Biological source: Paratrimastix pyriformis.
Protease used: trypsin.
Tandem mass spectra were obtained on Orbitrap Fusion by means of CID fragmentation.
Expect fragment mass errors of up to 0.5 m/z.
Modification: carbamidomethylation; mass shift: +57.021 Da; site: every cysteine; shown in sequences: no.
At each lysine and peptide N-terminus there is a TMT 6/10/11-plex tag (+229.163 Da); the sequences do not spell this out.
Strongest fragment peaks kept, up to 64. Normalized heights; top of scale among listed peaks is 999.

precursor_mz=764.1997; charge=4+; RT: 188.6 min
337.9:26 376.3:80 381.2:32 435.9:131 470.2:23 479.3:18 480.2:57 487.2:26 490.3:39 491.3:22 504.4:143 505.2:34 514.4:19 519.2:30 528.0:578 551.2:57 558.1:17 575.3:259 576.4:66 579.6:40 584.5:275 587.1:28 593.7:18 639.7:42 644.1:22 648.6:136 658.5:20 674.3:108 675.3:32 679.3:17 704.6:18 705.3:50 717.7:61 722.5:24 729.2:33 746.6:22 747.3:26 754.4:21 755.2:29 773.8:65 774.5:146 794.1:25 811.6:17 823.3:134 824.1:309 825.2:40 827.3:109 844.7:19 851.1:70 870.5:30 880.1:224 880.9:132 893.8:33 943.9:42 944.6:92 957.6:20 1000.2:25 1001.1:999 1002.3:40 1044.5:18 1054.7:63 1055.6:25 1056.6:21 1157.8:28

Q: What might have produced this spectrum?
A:
- FIPAADSLLEM[Oxidation]IVLQLPSPVVAQK	99%

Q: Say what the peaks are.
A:
y8²⁺	528.0
y9²⁺	584.5
y3	575.3
b14²⁺	880.1
y2	504.4
y10²⁺	648.6
b13²⁺	823.3
y6²⁺	435.9
y4	674.3
y1	376.3
y3 isotope	576.4
y8	1054.7
b2	490.3
y2 isotope	505.2
y4 isotope	675.3
y6	870.5
b9	1157.8
y8 isotope	1055.6
y12²⁺	754.4
y7	957.6
b4	658.5

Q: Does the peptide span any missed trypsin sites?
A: No missed cleavages.

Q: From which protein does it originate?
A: Elongation factor 2 (PAPYR_8680, A0ABQ8UCI6), residues 388 to 411 (not unique: other genes encoding it, 1).